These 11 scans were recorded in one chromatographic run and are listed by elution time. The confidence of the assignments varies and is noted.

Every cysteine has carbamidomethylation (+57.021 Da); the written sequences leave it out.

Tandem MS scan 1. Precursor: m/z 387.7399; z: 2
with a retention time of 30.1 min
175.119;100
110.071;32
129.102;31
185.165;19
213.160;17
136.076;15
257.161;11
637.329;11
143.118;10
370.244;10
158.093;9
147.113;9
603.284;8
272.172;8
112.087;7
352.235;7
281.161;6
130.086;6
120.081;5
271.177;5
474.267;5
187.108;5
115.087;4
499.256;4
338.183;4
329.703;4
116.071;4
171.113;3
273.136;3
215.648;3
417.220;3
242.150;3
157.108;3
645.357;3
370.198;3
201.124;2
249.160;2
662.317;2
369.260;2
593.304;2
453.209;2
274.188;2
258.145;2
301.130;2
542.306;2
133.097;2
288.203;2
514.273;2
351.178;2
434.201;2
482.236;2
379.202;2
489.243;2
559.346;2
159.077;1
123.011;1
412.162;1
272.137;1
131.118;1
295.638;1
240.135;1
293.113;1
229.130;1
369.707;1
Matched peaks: no assignments
Leading candidate: not identified

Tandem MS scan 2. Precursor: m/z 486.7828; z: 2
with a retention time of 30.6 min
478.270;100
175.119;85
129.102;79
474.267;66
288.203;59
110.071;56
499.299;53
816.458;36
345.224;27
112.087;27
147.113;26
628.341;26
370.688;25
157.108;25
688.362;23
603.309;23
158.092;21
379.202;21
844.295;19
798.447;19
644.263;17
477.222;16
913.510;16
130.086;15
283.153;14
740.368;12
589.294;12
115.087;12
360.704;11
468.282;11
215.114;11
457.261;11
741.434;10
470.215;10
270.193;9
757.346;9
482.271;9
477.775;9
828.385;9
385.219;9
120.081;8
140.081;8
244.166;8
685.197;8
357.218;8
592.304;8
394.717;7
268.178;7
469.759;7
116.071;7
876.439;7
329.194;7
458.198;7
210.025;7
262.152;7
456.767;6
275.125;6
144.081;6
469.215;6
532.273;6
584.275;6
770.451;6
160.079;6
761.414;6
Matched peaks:
  175.119 y1
  345.224 y3
  816.458 y7
  628.341 b5
  798.447 b7
  157.108 y1-H2O
  158.092 y1-NH3
  215.114 y2-NH3
  482.271 b4-H2O
  770.451 a7
  477.775 prec-H2O++
  478.270 prec-NH3++
  112.087 immonium R-NH3
Leading candidate: RTLEQIGR
Confidence: 55%
Not ruled out: RTLQEIGR (5%)
These differ by one swap of neighbours.

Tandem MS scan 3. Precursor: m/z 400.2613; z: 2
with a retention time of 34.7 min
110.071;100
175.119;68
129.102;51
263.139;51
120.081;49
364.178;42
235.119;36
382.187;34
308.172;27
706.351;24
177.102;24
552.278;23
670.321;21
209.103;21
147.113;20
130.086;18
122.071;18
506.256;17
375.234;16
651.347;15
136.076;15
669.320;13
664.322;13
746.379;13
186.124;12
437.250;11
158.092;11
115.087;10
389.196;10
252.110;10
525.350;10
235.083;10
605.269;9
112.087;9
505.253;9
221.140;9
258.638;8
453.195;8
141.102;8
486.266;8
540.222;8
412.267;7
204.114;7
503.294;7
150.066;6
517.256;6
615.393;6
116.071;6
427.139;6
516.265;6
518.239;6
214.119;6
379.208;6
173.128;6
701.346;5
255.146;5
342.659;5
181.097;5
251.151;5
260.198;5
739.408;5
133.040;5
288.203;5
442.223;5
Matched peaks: no assignments
Leading candidate: unknown

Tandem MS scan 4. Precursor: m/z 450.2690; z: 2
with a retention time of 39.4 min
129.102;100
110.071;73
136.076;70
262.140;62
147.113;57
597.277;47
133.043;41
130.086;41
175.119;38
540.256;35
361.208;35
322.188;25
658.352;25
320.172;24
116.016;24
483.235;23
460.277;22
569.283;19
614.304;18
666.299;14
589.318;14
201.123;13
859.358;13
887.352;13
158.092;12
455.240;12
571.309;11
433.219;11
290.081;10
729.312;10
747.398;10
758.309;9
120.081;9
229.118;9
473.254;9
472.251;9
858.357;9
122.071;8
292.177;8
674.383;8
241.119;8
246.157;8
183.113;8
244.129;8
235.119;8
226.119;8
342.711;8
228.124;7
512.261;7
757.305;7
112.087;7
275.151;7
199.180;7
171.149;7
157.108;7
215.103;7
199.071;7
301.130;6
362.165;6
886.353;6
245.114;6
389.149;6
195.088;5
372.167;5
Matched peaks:
  175.119 y1
  246.157 y2
  658.352 y6
  157.108 y1-H2O
  158.092 y1-NH3
  112.087 immonium R-NH3
Leading candidate: KIPLSDAR
Confidence: 60%
Not ruled out: n/a
Likely interfering peptide: RYYGGCEVVDK [z=3] - y1 147.113, y2 262.140, b2 320.172, y3 361.208, y4 460.277, b3 483.235, b4 540.256, y5 589.318, b5 597.277, b6 757.305, b7 886.353

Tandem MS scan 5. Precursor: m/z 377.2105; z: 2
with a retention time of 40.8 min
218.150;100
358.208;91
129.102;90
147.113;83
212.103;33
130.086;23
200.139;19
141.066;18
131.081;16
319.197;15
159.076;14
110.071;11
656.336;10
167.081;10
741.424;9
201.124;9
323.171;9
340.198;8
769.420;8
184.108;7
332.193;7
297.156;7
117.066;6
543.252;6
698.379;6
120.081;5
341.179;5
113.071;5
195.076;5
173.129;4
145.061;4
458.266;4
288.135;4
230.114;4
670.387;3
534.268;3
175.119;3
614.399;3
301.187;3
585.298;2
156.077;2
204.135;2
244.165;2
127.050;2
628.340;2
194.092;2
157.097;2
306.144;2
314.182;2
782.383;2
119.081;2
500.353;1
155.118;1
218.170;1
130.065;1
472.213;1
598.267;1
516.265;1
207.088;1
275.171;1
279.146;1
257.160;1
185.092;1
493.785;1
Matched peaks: no assignments
Leading candidate: not identified

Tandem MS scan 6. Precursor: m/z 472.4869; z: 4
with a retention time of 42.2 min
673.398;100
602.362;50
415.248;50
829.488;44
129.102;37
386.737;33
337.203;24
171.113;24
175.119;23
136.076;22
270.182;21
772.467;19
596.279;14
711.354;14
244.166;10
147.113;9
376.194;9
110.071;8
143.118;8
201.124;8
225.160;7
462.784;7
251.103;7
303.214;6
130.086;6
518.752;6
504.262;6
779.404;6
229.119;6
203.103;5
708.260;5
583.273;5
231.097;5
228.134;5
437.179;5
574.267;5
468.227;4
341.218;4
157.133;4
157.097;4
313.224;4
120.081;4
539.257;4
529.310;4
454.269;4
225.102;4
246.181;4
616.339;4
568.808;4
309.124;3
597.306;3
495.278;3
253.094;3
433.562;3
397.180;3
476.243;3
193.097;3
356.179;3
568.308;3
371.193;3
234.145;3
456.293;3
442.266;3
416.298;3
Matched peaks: no assignments
Leading candidate: no reliable match

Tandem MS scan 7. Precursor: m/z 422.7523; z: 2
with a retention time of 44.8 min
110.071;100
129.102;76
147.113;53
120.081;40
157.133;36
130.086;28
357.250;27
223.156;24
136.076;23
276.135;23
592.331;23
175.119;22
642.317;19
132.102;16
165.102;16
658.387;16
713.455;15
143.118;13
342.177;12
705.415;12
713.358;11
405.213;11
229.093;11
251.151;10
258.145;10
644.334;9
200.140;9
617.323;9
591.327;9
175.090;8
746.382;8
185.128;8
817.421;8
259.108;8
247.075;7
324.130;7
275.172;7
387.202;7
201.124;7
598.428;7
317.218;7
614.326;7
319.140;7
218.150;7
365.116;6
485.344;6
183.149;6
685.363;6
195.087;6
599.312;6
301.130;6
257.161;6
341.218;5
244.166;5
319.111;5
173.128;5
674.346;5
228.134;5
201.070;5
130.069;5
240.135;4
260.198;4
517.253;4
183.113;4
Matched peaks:
  147.113 y1
  260.198 y2
  357.250 y3
  485.344 y4
  598.428 y5
  713.455 y6
  247.075 b2
  129.102 y1-H2O
  130.086 y1-NH3
Leading candidate: MDLKPIK
Confidence: 90%
Not ruled out: MDIKPIK (5%)
I/L variants: identical fragment masses.
Monoisotopic mass: 843.4888 Da | Matched intensity: 25% | Bonds covered: 6 of 6

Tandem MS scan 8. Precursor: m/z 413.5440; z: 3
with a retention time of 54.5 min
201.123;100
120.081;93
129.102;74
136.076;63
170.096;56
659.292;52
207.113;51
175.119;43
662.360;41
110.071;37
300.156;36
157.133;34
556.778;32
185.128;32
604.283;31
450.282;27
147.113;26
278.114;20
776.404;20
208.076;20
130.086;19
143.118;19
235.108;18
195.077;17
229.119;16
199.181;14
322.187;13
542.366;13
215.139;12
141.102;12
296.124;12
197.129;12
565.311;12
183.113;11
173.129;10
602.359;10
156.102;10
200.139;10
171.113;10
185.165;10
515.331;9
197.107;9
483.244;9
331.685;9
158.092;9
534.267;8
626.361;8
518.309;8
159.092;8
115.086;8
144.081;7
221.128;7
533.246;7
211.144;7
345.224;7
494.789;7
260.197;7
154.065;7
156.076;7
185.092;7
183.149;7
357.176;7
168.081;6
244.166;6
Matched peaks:
  147.113 y1
  450.282 y3
  565.311 y4
  662.360 y5
  331.685 y5++
  776.404 y6
  229.119 b2
  129.102 y1-H2O
  130.086 y1-NH3
  201.123 a2
  120.081 immonium F
Leading candidate: DISFNPDFRK
Confidence: 95%
Not ruled out: n/a
Monoisotopic mass: 1237.6091 Da | Matched intensity: 33% | Bonds covered: 6 of 9

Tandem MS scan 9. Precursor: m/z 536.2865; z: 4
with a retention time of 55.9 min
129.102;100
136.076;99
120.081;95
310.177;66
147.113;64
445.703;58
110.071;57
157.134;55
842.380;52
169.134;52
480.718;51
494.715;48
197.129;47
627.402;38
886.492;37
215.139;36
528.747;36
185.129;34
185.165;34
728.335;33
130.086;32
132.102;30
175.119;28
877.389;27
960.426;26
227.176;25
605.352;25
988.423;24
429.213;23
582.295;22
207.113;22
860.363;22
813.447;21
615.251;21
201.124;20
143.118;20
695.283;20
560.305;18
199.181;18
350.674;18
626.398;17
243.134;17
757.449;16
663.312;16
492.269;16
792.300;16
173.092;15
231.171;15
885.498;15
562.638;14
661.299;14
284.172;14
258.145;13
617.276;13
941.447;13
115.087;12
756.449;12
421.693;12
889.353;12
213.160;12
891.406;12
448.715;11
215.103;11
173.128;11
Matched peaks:
  147.113 y1
  284.172 y2
  492.269 y4
  605.352 y5
  562.638 y14+++
  243.134 b2
  129.102 y1-H2O
  130.086 y1-NH3
  215.139 a2
  110.071 immonium H
Leading candidate: ELVDPKEEQLDQILAHHK
Confidence: 85%
Not ruled out: n/a
Monoisotopic mass: 2141.1117 Da | Matched intensity: 20% | Bonds covered: 6 of 17

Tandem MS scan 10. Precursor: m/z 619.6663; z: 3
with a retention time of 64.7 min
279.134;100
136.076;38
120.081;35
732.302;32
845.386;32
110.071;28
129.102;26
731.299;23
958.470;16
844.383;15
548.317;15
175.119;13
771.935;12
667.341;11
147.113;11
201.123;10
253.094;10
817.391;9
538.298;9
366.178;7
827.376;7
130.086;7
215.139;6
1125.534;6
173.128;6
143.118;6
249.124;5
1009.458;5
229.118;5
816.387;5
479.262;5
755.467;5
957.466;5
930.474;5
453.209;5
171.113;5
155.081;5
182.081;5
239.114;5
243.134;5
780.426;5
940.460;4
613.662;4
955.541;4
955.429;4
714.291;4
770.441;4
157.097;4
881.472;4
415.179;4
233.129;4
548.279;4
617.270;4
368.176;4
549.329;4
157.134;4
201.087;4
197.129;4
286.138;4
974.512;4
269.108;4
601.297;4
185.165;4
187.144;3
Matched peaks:
  175.119 y1
  548.317 y4
  771.935 y13++
  1009.458 b9-NH3
  613.662 prec-H2O+++
  136.076 immonium Y
Leading candidate: QADPERLTDLAVPYLR
Confidence: 40%
Not ruled out: n/a

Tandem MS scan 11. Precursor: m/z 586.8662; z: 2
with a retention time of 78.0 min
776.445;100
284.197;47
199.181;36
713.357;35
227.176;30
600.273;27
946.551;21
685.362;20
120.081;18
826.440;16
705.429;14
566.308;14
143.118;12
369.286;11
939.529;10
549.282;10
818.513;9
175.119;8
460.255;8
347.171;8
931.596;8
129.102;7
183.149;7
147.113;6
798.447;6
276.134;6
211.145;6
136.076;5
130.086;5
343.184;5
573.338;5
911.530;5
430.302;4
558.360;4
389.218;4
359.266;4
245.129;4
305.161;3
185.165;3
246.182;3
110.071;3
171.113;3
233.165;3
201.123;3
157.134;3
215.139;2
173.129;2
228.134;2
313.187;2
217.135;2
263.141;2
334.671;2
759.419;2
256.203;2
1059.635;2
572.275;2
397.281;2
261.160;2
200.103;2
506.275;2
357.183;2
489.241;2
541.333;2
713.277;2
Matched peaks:
  175.119 y1
  566.308 y4
  776.445 y6
  946.551 y8
  1059.635 y9
  227.176 b2
  284.197 b3
  397.281 b4
  305.161 y2-NH3
  549.282 y4-NH3
  759.419 y6-NH3
  199.181 a2
  256.203 a3
  369.286 a4
  143.118 int. LG-CO
  171.113 int. LG
  183.149 int. IP-CO
  211.145 int. IP
  217.135 int. PF-CO
  245.129 int. PF
  120.081 immonium F
Leading candidate: LLGIPIPFFR
Confidence: 75%
Not ruled out: n/a
Likely interfering peptide: EREANILLIFQALVK [z=3] - y1 147.113, y2 246.182, y3 359.266, y4 430.302, y5 558.360, b5 600.273, y6 705.429, b6 713.357, y7 818.513, b7 826.440, y8 931.596, b8 939.529

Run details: Cleaved with trypsin. Spectra were recorded on Orbitrap Exploris 480 using HCD fragmentation.